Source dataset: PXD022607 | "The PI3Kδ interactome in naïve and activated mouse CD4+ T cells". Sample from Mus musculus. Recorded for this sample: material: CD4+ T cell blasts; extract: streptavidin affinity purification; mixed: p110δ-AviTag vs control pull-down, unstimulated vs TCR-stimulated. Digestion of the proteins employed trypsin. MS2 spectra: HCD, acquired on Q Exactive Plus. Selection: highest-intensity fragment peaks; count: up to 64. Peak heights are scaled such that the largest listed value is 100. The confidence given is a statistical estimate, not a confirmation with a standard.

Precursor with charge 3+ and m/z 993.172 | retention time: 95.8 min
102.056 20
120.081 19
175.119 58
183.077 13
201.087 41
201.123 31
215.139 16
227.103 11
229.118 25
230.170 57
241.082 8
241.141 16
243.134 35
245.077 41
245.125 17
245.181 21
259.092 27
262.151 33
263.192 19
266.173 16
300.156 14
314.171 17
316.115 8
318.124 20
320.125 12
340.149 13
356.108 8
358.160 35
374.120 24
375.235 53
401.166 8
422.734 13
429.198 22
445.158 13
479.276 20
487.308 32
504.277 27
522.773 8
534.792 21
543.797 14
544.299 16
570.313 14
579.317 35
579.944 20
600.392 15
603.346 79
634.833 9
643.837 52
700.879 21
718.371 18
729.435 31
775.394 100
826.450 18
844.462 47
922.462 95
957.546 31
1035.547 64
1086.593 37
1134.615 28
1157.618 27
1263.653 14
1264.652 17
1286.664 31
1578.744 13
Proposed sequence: EK[TMT6plex]LEDLEAELADEEVLFGDVELSR, 0.80 / K[TMT6plex]ELEDLEAELADEEVLFGDVELSR, 0.15
Ion assignments (first sequence): 775.394 y7; 922.462 y8; 603.346 y5; 1035.547 y9; 175.119 y1; 230.170 whole tag; 375.235 y3; 643.837 b9^2; 844.462 b5; 245.077 internal ED; 201.087 internal EA; 1086.593 b7; 358.160 internal LED; 579.317 b8^2; 243.134 internal LE; 262.151 y2; 487.308 b2; 729.435 b4; 1286.664 b9; 201.123 internal LS; 957.546 b6; 1134.615 y10; 259.092 internal EE; 504.277 y4; 1157.618 b8; 229.118 internal DL; 374.120 internal DEE; 429.198 internal DLEA; 534.792 b7-H2O^2; 479.276 b6^2; 102.056 a1; 120.081 immonium F; 718.371 y6; 826.450 b5-H2O; 245.125 y2-NH3; 314.171 internal LEA; 1264.652 y11 M+1; 215.139 internal LE-CO; 544.299 b7^2 M+1; 600.392 b3; 543.797 b7^2; 1263.653 y11; 570.313 b8-H2O^2; 300.156 internal LAD; 422.734 b5^2; 183.077 internal EA-H2O; 340.149 internal LED-H2O; 445.158 internal ADEE; 320.125 internal FGD; 634.833 b9-H2O^2; 316.115 internal ADE; 241.082 internal EE-H2O; 356.108 internal DEE-H2O; 401.166 internal GDVE